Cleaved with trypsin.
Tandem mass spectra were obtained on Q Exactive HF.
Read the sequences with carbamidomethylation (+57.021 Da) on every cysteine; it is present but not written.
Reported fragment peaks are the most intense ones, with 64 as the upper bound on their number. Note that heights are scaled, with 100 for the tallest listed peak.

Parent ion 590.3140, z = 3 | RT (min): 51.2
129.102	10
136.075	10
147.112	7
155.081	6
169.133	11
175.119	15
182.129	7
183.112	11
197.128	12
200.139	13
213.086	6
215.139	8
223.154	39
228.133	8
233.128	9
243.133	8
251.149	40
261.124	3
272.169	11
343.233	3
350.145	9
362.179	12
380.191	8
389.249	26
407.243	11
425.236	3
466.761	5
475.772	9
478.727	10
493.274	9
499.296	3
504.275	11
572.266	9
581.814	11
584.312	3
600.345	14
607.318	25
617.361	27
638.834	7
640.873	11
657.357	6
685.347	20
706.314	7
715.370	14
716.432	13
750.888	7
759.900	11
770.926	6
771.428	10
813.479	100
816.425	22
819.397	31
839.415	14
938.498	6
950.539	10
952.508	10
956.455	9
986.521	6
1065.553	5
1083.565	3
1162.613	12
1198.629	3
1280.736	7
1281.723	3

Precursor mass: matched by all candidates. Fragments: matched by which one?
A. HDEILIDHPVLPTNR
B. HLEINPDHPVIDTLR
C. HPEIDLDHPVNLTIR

It's B: HLEINPDHPVIDTLR.

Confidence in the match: confident
Fragment matches: 169.133: internal PV-28 | 175.119: y1 | 197.128: internal PV | 200.139: internal IN-28 | 213.086: internal PD | 215.139: internal TL | 223.154: a2 | 228.133: internal IN | 243.133: internal LE | 251.149: b2 | 350.145: internal PDH | 362.179: b3-18 | 380.191: b3 | 389.249: y3 | 407.243: y7^2 | 425.236: internal PVID | 475.772: y8^2 | 478.727: b8^2 | 493.274: b4 | 504.275: y4 | 581.814: y10^2 | 584.312: p-18^3 | 607.318: b5 | 617.361: y5 | 638.834: y11^2 | 716.432: y6 | 750.888: y13-18^2 | 759.900: y13^2 | 813.479: y7 | 819.397: b7 | 950.539: y8 | 956.455: b8 | 1065.553: y9 | 1162.613: y10